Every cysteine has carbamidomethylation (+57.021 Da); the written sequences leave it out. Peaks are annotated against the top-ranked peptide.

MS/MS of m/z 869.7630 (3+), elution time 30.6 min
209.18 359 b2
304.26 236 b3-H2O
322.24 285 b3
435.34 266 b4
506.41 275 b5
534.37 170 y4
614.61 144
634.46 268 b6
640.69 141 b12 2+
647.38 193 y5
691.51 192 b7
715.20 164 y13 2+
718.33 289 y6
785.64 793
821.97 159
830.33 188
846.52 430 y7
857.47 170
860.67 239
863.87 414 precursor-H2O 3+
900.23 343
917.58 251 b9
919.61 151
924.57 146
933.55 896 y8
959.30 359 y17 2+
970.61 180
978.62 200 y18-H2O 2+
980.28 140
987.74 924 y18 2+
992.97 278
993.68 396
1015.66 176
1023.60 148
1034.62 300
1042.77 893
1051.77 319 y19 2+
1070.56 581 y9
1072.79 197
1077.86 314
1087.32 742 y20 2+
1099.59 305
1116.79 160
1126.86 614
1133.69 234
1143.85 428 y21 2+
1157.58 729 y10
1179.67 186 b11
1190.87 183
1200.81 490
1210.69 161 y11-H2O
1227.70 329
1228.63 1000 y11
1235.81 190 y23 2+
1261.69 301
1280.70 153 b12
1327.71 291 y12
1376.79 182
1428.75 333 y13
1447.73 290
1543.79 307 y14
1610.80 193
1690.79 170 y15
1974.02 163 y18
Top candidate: HALLAQGPEFDTVASHSQALAQCR (confidence 0.99)
Modifications: only the fixed ones; Monoisotopic mass: 2606.2660 Da; Mass error: +0.5 ppm; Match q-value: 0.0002

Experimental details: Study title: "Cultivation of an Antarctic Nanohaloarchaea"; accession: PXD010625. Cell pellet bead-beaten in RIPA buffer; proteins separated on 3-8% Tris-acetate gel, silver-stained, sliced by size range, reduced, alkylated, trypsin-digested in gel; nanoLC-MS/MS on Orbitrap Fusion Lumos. Sample conditions: run type: fraction series; organism: Candidatus Nanohaloarchaeum antarcticus with Halorubrum lacusprofundi (enrichment co-culture); material: cells (whole cell protein extract); extract: SDS-PAGE gel slice, in-gel trypsin digest; fraction: gel slice below 52 kDa. The peptides come from proteins digested with trypsin. Instrument for these spectra: Orbitrap Fusion Lumos. The fragment scans are low resolution (about ±0.5 m/z).